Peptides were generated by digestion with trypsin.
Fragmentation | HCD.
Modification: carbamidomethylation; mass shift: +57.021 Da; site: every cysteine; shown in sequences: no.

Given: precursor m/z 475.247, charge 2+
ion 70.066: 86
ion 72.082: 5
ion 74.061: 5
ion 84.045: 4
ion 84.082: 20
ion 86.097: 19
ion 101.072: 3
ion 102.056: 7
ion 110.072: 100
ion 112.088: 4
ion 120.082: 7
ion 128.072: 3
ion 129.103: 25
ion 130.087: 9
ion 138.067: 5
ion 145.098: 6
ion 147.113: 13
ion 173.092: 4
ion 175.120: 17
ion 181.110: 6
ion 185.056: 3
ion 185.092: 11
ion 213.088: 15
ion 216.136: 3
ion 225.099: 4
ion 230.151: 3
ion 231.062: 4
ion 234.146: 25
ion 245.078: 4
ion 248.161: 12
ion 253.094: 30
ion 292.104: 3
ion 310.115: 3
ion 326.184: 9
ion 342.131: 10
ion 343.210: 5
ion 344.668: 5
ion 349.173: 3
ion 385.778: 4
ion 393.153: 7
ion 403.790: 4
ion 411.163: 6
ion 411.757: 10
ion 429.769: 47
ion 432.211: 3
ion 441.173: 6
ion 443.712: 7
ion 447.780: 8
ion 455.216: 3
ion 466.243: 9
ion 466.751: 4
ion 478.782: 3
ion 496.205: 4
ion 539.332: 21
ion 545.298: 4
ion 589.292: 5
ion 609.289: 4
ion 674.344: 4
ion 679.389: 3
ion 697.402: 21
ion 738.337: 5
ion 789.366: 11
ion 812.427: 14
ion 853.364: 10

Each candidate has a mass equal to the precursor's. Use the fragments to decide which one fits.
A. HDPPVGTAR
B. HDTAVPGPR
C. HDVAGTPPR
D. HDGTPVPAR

Answer: D, HDGTPVPAR.

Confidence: secure
Assigned peaks:
70.066 P immonium
72.082 V immonium
74.061 T immonium
110.072 H immonium
112.088 R-17 immonium
175.120 y1
225.099 a2
253.094 b2
292.104 b3-18
310.115 b3
326.184 y3-17
343.210 y3
393.153 b4-18
411.163 b4
466.243 prec-18^2+
539.332 y5
679.389 y7-18
697.402 y7
812.427 y8